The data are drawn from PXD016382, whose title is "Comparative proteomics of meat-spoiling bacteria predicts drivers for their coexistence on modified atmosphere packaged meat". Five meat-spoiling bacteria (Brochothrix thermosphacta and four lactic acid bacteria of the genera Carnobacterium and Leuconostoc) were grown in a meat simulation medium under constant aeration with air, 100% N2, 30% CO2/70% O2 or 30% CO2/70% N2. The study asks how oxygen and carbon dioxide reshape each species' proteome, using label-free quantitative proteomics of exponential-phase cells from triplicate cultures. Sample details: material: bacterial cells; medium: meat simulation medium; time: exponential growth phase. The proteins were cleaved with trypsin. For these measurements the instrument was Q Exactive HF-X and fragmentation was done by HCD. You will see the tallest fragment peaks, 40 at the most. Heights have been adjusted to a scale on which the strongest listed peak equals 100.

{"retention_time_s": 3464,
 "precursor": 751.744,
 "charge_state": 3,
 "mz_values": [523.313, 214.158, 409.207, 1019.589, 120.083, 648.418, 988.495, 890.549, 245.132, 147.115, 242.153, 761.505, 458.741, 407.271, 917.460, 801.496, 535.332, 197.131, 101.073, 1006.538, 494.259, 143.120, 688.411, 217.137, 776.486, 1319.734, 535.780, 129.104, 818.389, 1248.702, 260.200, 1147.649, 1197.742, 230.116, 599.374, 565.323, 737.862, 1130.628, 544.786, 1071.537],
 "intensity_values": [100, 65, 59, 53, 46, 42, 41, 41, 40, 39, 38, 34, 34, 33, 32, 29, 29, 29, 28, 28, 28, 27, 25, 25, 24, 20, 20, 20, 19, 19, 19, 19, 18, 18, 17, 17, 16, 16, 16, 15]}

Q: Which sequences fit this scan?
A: QIINNHDVATQEELLQFLK [firm, 99%]

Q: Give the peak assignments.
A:
101.07 a1
120.08 Imm-F
129.10 y1-H2O
147.12 y1
214.16 a2
230.12 internal TQ
242.15 b2
260.20 y2
407.27 y3
409.21 b7-H2O++
458.74 b8-H2O++
494.26 b9-H2O++
535.33 y4
544.79 b10-H2O++
565.32 y9-H2O++
648.42 y5
737.86 b13-H2O++
761.51 y6
818.39 b7-NH3
890.55 y7
917.46 b8-NH3
988.50 b9-NH3
1006.54 y17++
1019.59 y8
1130.63 y9-NH3
1147.65 y9
1248.70 y10
1319.73 y11

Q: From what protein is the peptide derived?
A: Arginine repressor (argR, A0AAW9K2H4, Carnobacterium maltaromaticum), residues 12 to 30.

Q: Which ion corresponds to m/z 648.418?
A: m/z 648.418 = y5; the last 5 residues (LQFLK), charge 1+.